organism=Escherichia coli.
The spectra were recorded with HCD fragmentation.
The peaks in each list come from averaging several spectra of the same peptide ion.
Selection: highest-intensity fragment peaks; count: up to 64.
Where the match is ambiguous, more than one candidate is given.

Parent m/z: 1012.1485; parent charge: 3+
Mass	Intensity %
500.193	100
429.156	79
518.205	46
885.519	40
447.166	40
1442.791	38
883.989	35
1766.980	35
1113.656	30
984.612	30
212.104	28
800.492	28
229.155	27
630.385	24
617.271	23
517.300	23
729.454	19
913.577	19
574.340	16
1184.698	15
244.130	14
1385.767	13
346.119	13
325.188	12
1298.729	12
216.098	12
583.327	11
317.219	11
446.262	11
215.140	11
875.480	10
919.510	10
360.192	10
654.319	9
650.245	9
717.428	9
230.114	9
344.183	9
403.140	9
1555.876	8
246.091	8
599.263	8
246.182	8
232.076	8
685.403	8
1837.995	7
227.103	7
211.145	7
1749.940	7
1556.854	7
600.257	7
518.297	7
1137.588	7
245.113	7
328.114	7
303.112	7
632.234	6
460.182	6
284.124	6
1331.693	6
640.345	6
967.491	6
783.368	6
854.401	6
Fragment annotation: 246.182: y2, 317.219: y3, 446.262: y4, 517.300: y5, 630.385: y6, 729.454: y7, 800.492: y8, 913.577: y9, 984.612: y10, 1113.656: y11, 1184.698: y12, 1298.729: y13, 229.155: y2-17, 325.188: internal PNL, 518.297: y5 M+1
Leading candidate: M[Oxidation]NTAVGDEGGYAPNLGS[Malonyl]NAEALAVIAEAVK, 0.70 or MNTAVGDEGGYAP[Oxidation]NLGS[Malonyl]NAEALAVIAEAVK, 0.20
Same sequence; the site is what is uncertain.
From protein: Enolase (eno, P0A6P9)